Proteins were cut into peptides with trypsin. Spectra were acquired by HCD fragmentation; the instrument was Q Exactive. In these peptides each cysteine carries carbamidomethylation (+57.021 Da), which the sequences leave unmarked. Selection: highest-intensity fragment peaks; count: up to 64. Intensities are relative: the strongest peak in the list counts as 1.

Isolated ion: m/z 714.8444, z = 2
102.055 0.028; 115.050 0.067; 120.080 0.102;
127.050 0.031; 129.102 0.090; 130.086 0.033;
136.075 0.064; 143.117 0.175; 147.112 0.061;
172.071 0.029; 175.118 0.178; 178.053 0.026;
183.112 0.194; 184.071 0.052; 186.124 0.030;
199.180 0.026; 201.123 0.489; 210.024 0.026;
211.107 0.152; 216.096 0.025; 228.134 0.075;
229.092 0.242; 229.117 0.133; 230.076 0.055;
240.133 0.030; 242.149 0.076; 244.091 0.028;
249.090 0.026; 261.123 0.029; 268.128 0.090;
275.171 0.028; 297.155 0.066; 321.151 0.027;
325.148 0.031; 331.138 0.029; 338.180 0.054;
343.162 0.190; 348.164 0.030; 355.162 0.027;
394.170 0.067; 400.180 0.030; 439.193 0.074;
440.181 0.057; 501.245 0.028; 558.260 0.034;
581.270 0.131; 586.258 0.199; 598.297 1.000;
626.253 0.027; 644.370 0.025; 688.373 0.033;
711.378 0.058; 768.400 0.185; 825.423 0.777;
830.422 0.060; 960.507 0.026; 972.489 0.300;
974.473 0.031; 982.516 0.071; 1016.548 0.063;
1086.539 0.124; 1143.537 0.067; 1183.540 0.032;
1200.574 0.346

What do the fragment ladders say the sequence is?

A neutral mass of 1427.674 Da follows from the precursor at m/z 714.8444 with charge 2+.

The y-ion series, read from the C-terminus, with a start of 19.018 (water plus a proton):
y1 175.118: +156.100 = R
y2 338.180: +163.062 = Y
y3 501.245: +163.065 = Y
y4 598.297: +97.052 = P
y5 711.378: +113.081 = L/I
y6 768.400: +57.022 = G
y7 825.423: +57.023 = G
y8 972.489: +147.066 = F
y9 1086.539: +114.050 = N
y? 1200.574: +114.035 = a gap consistent with N, or G + G
From the end of the y ladder to the whole peptide (MH+): 228.11 = a gap (could be D + L/I, or E + V, or M + P, in either order)

From a start of one proton (1.007), the b ions read from the N-terminal end:
b2 229.117: +228.110 = a gap (could be D + L/I, or E + V, or M + P, in either order)
b? 343.162: +114.045 = a gap consistent with N, or G + G

So far the sequence reads [gap 228.110][gap 114.045]NFGGLPYYR, with masses in place of the unread parts. Read L as L or I.

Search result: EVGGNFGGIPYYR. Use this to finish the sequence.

228.110 = EV (calculated 228.111)
114.045 = GG (calculated 114.043)
Peptide mass: 1427.683 Da (calculated).

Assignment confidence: fairly confident, 90%
Assigned peaks: [(175.118, "y1"), (338.180, "y2"), (501.245, "y3"), (598.297, "y4"), (711.378, "y5"), (768.400, "y6"), (825.423, "y7"), (972.489, "y8"), (1086.539, "y9"), (1200.574, "y11"), (229.117, "b2"), (343.162, "b4"), (321.151, "y2-NH3"), (581.270, "y4-NH3"), (1183.540, "y11-NH3"), (211.107, "b2-H2O"), (268.128, "b3-H2O"), (325.148, "b4-H2O"), (439.193, "b5-H2O"), (440.181, "b5-NH3"), (586.258, "b6-H2O"), (102.055, "a1"), (201.123, "a2"), (115.050, "int(GG)"), (172.071, "int(GN)"), (228.134, "int(GGI)"), (229.092, "int(GGN)"), (261.123, "int(PY)"), (120.080, "immonium F"), (136.075, "immonium Y")]